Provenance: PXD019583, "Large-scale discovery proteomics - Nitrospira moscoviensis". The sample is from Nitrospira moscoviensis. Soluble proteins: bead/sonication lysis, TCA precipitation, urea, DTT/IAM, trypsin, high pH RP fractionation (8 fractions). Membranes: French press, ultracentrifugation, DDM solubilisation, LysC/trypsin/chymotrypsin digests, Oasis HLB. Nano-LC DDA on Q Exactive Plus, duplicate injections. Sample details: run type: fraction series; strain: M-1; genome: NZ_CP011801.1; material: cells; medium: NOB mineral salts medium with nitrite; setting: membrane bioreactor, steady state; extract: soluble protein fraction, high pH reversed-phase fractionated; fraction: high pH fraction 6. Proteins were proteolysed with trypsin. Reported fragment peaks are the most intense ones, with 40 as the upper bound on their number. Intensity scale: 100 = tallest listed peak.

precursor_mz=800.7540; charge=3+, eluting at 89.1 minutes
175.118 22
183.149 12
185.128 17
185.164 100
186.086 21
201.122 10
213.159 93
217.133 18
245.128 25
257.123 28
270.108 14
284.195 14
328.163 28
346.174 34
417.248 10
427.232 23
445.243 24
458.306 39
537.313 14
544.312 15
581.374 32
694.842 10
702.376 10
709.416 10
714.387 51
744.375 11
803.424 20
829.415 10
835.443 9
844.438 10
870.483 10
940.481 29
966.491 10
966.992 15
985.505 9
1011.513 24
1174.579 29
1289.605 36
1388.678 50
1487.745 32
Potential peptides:
1. VLAGQPFTVVVDYAHTEDALVR (99%)
Chemical formula: C109H170N28O33
Calculated monoisotopic mass: 2399.2485 Da
Mass error: -3.5 ppm
Cleavages seen: 14 of 21
Taxon: Nitrospira moscoviensis
Precursor neutral mass: 2399.240 Da
Residues whose order the peaks leave open: V1-L2, G4-Q5, P6-F7, T8-V9, E17-D18, A19-V21
Annotation:
y1	175.118
internal-LA	185.128
a2	185.164
internal-GQ	186.086
internal-TV	201.122
b2	213.159
internal-PF-CO	217.133
internal-PF	245.128
internal-AGQ	257.123
b3	284.195
internal-PFT-H2O	328.163
internal-PFT	346.174
internal-PFTV	445.243
y4	458.306
internal-PFTVV	544.312
y12^2	694.842
y6	702.376
y13^2	744.375
y7	803.424
y15^2	844.438
y8	940.481
y17^2	966.491
y17^2 13C	966.992
y9	1011.513
y10	1174.579
y11	1289.605
y12	1388.678
y13	1487.745